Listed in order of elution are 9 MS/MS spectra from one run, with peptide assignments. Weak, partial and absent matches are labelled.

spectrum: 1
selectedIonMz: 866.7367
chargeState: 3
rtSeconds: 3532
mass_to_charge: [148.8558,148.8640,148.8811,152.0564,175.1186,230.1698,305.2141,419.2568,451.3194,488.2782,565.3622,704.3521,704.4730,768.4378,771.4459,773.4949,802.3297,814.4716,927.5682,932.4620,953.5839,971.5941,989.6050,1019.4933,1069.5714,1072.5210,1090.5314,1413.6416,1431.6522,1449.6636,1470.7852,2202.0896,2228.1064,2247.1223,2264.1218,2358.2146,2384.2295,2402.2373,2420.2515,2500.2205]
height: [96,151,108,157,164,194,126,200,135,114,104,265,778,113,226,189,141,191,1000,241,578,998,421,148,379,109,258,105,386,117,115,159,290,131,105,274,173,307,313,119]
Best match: [TMTpro]-NS[Phospho]TDLDSAPEDPTS[Phospho]PK[TMTpro]R (moderate) or [TMTpro]-NST[Phospho]DLDSAPEDPTS[Phospho]PK[TMTpro]R (very low)
Species: Mus musculus
Interpreted peaks, taking the likeliest candidate: y6-H3PO4 at 971.5941 | y3 at 704.4730 | b11-H3PO4 at 1431.6522 | y6 at 1069.5714 | b4-H3PO4 at 704.3521 | b8-H3PO4 at 1090.5314 | b6-H3PO4 at 932.4620 | b1 at 419.2568 | y4-H3PO4 at 773.4949 | y1 at 175.1186 | b7-H3PO4 at 1019.4933 | b4 at 802.3297 | whole tag at 305.2141 | y11-H3PO4 at 1470.7852 | b2-H3PO4 at 488.2782

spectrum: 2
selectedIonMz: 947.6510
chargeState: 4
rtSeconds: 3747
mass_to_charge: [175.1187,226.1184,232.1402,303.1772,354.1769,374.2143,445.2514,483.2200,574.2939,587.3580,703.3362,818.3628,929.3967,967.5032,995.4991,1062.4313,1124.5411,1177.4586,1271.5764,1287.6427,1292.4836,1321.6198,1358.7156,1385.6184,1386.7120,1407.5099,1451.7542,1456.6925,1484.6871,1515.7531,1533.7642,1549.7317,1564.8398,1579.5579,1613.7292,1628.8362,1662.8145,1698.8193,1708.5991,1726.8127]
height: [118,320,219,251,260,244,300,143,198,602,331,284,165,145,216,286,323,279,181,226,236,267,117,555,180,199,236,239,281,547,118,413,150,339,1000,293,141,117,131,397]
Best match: [TMTpro]-RGS[Phospho]PGGVEM[Oxidation]NVELPQQEGDDDDDEDEEAAAGR (very high)
Formula: C141[13C]7H233N42[15N]2O68PS
Backbone bonds with an ion: 21 of 31
Species: Mus musculus
Order not fixed by the main ion series: R1-V7, P14-Q16, G18-D19, D23-E24
Interpreted peaks: b12 at 1613.7292 | b3-H3PO4 at 587.3580 | b10 at 1385.6184 | b12-H3PO4 at 1515.7531 | b12-CH4SO at 1549.7317 | b13 at 1726.8127 | y15 at 1579.5579 | y7 at 703.3362 | b8 at 1124.5411 | internal-PQ at 226.1184 | y5 at 445.2514 | b13-H3PO4 at 1628.8362 | y10 at 1062.4313 | y8 at 818.3628 | b11 at 1484.6871 | y11 at 1177.4586 | b10-CH4SO at 1321.6198 | internal-PQQ at 354.1769 | y3 at 303.1772 | y4 at 374.2143 | a11 at 1456.6925 | y12 at 1292.4836 | b10-H3PO4 at 1287.6427 | y2 at 232.1402 | b7 at 995.4991 | y13 at 1407.5099 | y6 at 574.2939 | b9 at 1271.5764 | b11-H3PO4 at 1386.7120 | y9-H2O at 929.3967 | a7 at 967.5032 | internal-PQQE at 483.2200 | b13-CH4SO at 1662.8145 | y16 at 1708.5991 | y1 at 175.1187 | a13 at 1698.8193

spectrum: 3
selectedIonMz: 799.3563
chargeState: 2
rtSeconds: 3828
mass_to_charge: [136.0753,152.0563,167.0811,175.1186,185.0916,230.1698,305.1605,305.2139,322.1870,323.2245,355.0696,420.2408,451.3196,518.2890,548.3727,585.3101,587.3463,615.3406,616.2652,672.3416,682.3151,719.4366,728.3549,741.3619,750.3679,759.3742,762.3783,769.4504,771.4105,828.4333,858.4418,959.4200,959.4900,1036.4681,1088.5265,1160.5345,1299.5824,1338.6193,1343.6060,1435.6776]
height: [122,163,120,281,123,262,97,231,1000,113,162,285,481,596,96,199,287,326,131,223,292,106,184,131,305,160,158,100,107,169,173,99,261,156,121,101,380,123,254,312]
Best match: [TMTpro]-DITS[Phospho]DTSGDFR (low) or [TMTpro]-DIT[Phospho]SDTSGDFR (very low)
Species: Mus musculus
Interpreted peaks, taking the likeliest candidate: y2 at 322.1870 | parent-H3PO4++ at 750.3679 | y6 at 682.3151 | b1 at 420.2408 | y1 at 175.1186 | whole tag at 305.2139 | y2-NH3 at 305.1605

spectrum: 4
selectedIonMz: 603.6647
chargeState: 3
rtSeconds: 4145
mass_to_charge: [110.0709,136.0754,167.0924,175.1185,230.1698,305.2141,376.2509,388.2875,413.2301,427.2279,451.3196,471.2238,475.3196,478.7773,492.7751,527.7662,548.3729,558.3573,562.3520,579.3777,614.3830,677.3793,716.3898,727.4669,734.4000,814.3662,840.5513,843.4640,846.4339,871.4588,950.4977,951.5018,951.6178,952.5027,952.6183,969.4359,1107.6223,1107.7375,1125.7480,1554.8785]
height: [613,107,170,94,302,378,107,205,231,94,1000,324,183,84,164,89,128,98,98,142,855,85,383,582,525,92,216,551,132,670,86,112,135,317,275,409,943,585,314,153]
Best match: [TMTpro]-ST[Phospho]TTGHLIYK[TMTpro] (low) or [TMTpro]-S[Phospho]TTTGHLIYK[TMTpro] (very low) or [TMTpro]-STT[Phospho]TGHLIYK[TMTpro] (very low) or [TMTpro]-STTT[Phospho]GHLIYK[TMTpro] (very low)
Interpreted peaks, taking the likeliest candidate: y1 at 451.3196 | y2 at 614.3830 | b6-H3PO4 at 871.4588 | imm(H) at 110.0709 | y3 at 727.4669 | b5-H3PO4 at 734.4000 | b6 at 969.4359 | whole tag at 305.2141 | y4 at 840.5513 | b7-H3PO4++ at 492.7751 | imm(Y) at 136.0754 | b5-H2O at 814.3662 | b4-H3PO4 at 677.3793

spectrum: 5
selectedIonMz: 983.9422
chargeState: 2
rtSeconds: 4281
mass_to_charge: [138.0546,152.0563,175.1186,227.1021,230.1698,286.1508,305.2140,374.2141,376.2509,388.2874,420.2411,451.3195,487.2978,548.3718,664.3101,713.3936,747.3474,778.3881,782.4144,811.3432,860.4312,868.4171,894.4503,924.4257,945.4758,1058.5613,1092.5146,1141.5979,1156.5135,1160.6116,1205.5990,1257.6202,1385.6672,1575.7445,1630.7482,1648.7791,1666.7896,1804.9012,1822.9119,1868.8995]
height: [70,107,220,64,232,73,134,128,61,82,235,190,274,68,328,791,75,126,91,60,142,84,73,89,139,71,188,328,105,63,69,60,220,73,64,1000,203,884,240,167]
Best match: [TMTpro]-DEDM[Oxidation]LYS[Phospho]PELAQR (very high)
Formula: C74[13C]7H129N18[15N]2O32PS
Backbone bonds with an ion: 8 of 12
Species: Mus musculus
Order not fixed by the main ion series: E2-D3, Y6-S7, P8-E9, A11-Q12
Interpreted peaks: y6 at 713.3936 | b3 at 664.3101 | y4 at 487.2978 | b1 at 420.2411 | y1 at 175.1186 | b5-CH4SO at 860.4312 | y8-H3PO4 at 945.4758 | whole tag at 305.2140 | y3 at 374.2141 | b7-H3PO4 at 1156.5135 | y7-H3PO4 at 782.4144 | b5 at 924.4257 | b4-CH4SO at 747.3474 | y2-NH3 at 286.1508 | y9-H3PO4 at 1058.5613 | y10-H3PO4 at 1205.5990 | b4 at 811.3432

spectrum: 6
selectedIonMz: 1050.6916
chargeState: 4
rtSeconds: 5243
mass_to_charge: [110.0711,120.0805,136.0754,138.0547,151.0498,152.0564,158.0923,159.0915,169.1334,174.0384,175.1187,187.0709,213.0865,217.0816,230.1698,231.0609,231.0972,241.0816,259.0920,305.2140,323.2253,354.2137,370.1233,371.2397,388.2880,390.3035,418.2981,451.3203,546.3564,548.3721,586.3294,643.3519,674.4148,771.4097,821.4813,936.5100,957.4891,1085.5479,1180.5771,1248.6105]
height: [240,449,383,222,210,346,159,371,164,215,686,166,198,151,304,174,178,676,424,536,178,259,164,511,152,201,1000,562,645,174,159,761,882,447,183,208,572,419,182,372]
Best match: [TMTpro]-IQQFDDEEEEEEEGQGSAES[Phospho]DGEYGAWQGSQPVR (low) or [TMTpro]-IQQFDDEEEEEEEGQGS[Phospho]AESDGEYGAWQGSQPVR (low)
Species: Mus musculus
Interpreted peaks, taking the likeliest candidate: b1 at 418.2981 | b3 at 674.4148 | y6 at 643.3519 | y1 at 175.1187 | internal-EE-H2O at 241.0816 | b2 at 546.3564 | y8 at 957.4891 | whole tag at 305.2140 | y3 at 371.2397 | imm(F) at 120.0805 | y7 at 771.4097 | internal-EE at 259.0920 | y10 at 1085.5479 | imm(Y) at 136.0754 | y11 at 1248.6105 | imm(W) at 159.0915 | y3-NH3 at 354.2137 | b5 at 936.5100 | a1 at 390.3035 | b4 at 821.4813 | b7 at 1180.5771 | internal-EE-CO at 231.0972 | internal-DD at 231.0609 | internal-EG at 187.0709 | y5 at 586.3294 | y1-NH3 at 158.0923

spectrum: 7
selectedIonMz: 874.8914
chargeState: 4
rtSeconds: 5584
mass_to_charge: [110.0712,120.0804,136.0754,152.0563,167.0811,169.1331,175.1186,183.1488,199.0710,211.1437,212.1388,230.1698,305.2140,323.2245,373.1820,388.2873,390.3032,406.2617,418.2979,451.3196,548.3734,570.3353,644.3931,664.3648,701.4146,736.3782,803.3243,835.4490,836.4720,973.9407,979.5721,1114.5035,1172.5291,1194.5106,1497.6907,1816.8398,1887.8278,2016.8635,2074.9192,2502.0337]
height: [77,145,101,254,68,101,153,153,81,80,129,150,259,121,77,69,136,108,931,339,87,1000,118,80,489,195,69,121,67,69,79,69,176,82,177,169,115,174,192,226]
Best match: [TMTpro]-LPEGPVDS[Phospho]EDEEEEEEEIDRTDPLQGR (low) or [TMTpro]-LPEGPVDSEDEEEEEEEIDRT[Phospho]DPLQGR (very low)
Interpreted peaks, taking the likeliest candidate: y5 at 570.3353 | b1 at 418.2979 | b4 at 701.4146 | whole tag at 305.2140 | y21-H3PO4 at 2502.0337 | internal-PL-CO at 183.1488 | y1 at 175.1186 | a1 at 390.3032 | b3 at 644.3931 | internal-PL at 211.1437 | internal-DRT at 373.1820

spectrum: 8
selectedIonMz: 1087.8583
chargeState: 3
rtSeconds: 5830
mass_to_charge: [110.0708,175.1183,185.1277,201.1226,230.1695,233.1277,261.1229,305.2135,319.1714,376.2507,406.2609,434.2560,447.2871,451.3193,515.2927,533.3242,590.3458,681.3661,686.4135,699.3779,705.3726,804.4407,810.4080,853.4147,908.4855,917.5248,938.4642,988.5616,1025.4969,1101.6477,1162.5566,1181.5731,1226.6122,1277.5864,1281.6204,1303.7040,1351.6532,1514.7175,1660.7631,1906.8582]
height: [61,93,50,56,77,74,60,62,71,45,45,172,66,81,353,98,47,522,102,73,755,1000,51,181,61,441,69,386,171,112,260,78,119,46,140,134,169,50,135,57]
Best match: [TMTpro]-EVGDVIALSDISPSGAADHSQEPS[Phospho]PVGSR (very high)
Formula: C128[13C]7H219N36[15N]2O53P
Backbone bonds with an ion: 12 of 28
Species: Mus musculus
Order not fixed by the main ion series: S9-D10, I11-S24, P25-V26, G27-S28
Interpreted peaks: b5 at 804.4407 | b4 at 705.3726 | y7-H3PO4 at 681.3661 | b6 at 917.5248 | b7 at 988.5616 | y5 at 515.2927 | y11-H3PO4 at 1162.5566 | b1 at 434.2560 | y10-H3PO4 at 1025.4969 | y17-H3PO4 at 1660.7631 | b10 at 1303.7040 | b8 at 1101.6477 | b2 at 533.3242 | y1 at 175.1183 | y3 at 319.1714 | y9-H3PO4 at 938.4642 | whole tag at 305.2135 | imm(H) at 110.0708 | internal-LS at 201.1226 | y8-H3PO4 at 810.4080 | internal-IA at 185.1277 | b3 at 590.3458 | y12-H3PO4 at 1277.5864 | a1 at 406.2609

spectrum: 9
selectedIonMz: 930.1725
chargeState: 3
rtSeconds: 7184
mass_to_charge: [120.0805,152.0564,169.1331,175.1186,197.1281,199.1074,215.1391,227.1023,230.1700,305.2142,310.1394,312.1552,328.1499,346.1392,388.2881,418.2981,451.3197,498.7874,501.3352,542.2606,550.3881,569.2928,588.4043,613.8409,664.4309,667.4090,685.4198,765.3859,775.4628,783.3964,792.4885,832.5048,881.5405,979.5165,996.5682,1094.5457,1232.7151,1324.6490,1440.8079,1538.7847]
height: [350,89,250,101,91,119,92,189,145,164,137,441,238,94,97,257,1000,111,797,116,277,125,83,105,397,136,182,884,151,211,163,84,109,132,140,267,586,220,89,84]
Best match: [TMTpro]-LT[Phospho]PSPVDFTITPETLQNVK[TMTpro] (very high)
Formula: C111[13C]14H205N24[15N]4O40P
Backbone bonds with an ion: 9 of 18
Species: Mus musculus
Order not fixed by the main ion series: T2-S4, P5-V6, F8-T11, P12-L15
Interpreted peaks: y1 at 451.3197 | b4-H2O at 765.3859 | b2-H3PO4 at 501.3352 | y8 at 1232.7151 | internal-PVD at 312.1552 | y3 at 664.4309 | imm(F) at 120.0805 | y2 at 550.3881 | b7 at 1094.5457 | b1 at 418.2981 | internal-PV-CO at 169.1331 | internal-TPE at 328.1499 | b9-H2O at 1324.6490 | b4 at 783.3964 | internal-PE at 227.1023 | b4-H3PO4 at 685.4198 | whole tag at 305.2142 | y4 at 792.4885 | y4-NH3 at 775.4628 | b7-H3PO4 at 996.5682 | internal-TPE-H2O at 310.1394 | b6 at 979.5165 | internal-PETLQ at 569.2928 | internal-TP at 199.1074 | b6-H3PO4 at 881.5405 | internal-TI at 215.1391 | internal-PV at 197.1281 | b11-H2O at 1538.7847

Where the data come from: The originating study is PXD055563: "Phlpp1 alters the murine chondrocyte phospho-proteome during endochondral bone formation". The sample was prepared from Mus musculus. Conditions of this sample: material: chondrocytes; extract: phosphopeptide enriched (Fe-NTA); fraction: 03. Digestion protease: trypsin. Instrument for these spectra: Orbitrap Fusion Lumos.